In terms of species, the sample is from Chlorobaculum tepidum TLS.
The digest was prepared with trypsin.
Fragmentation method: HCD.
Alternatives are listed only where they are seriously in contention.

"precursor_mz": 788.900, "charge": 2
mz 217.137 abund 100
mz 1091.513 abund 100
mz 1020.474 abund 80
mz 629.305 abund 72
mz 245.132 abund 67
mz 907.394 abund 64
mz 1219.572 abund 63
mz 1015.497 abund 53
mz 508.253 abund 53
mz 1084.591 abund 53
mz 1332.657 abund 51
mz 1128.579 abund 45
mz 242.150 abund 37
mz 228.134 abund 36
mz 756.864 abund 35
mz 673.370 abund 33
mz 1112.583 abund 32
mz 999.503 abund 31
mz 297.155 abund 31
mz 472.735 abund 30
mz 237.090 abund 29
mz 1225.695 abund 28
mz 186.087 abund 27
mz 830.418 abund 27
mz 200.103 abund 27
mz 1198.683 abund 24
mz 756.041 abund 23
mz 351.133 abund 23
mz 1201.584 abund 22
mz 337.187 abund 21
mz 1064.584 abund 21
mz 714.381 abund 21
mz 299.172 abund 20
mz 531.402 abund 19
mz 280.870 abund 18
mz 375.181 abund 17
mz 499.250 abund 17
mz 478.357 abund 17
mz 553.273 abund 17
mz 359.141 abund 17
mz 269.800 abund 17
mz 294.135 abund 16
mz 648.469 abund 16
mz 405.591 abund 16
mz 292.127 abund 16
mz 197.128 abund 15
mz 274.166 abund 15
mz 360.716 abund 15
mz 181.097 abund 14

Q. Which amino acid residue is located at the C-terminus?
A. Arginine (R)

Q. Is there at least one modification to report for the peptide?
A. No reportable modification.

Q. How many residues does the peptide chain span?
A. Residues: 12.

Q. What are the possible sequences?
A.
  MILQALYDYYQR [fairly high]

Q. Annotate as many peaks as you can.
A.
- a2, 217.137
- b2, 245.132
- y4, 629.305
- y6, 907.394
- y7, 1020.474
- y8, 1091.513
- y9, 1219.572
- y10, 1332.657